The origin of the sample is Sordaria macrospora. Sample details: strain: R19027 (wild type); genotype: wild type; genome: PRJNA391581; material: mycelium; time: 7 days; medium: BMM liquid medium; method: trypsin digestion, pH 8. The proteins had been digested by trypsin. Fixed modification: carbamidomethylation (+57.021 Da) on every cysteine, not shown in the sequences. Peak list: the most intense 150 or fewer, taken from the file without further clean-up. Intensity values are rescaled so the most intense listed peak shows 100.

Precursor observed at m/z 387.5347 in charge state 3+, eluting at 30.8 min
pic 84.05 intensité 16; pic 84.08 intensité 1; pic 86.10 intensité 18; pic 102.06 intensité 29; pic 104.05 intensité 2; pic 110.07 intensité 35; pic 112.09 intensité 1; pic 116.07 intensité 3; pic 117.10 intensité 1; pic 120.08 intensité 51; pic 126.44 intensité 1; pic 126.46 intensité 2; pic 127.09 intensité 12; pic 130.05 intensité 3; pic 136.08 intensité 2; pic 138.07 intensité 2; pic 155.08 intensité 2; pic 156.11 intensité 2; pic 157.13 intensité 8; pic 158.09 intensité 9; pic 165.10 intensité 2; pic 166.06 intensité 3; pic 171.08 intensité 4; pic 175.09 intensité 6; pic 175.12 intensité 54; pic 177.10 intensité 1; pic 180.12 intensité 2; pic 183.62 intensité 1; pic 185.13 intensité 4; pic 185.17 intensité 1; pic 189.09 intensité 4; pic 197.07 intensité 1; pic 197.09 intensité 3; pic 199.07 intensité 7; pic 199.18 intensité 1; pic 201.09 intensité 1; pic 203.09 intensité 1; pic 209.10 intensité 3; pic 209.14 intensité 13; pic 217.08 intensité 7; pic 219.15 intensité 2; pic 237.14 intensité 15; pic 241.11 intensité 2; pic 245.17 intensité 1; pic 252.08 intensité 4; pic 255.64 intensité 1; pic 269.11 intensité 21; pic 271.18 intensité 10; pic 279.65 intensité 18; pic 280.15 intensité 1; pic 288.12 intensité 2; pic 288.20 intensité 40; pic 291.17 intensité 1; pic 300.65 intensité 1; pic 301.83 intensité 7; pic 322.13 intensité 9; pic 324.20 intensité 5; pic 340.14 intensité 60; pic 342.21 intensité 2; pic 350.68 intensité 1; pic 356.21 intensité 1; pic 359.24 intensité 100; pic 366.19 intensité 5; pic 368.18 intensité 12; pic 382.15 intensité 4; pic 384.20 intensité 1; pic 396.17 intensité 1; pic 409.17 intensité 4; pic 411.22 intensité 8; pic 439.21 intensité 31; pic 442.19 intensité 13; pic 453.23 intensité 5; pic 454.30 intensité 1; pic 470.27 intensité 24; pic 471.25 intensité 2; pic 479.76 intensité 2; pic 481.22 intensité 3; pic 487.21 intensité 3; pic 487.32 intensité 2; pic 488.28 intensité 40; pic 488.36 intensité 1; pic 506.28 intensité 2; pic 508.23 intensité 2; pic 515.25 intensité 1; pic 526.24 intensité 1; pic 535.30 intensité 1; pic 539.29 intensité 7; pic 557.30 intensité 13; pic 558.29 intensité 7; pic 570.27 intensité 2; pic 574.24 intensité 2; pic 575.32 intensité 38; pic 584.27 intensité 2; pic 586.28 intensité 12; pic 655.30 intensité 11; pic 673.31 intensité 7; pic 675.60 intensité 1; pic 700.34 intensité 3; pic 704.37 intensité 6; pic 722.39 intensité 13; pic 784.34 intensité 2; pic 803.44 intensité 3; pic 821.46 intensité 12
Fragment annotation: 175.12: y1, 288.20: y2, 359.24: y3, 180.12: y3++, 488.28: y4, 575.32: y5, 722.39: y6, 821.46: y7, 479.76: y8++, 203.09: b2, 340.14: b3, 439.21: b4, 586.28: b5, 673.31: b6, 158.09: y1-NH3, 271.18: y2-NH3, 342.21: y3-NH3, 470.27: y4-H2O, 557.30: y5-H2O, 558.29: y5-NH3, 279.65: y5-NH3++, 704.37: y6-H2O, 803.44: y7-H2O, 322.13: b3-H2O, 655.30: b6-H2O, 784.34: b7-H2O, 175.09: a2, 411.22: a4, 157.13: internal AL-CO, 185.13: internal AL, 189.09: internal SE-CO, 199.07: internal SE-H2O, 201.09: internal EA, 209.14: internal HV-CO, 217.08: internal SE, 237.14: internal HV, 241.11: internal MH-CO, 269.11: internal MH, 288.12: internal SEA, 368.18: internal MHV, 384.20: internal HVF, 515.25: internal MHVF, 84.05: imm. E-H2O, 86.10: imm. L/I, 102.06: imm. E, 104.05: imm. M, 110.07: imm. H, 112.09: imm. R-NH3, 120.08: imm. F, 280.15: y5-NH3++ M+1
Likeliest peptide: AMHVFSEALR [0.99]
Molecular formula: C51H81N15O14S
Calculated monoisotopic mass: 1159.5808 Da
From protein: Galactokinase (SMACR_03772, A0A8S8ZGU7)
Residues: 388-397
Neutral mass: 1159.582 Da
Order not shown by the fragments: A1-M2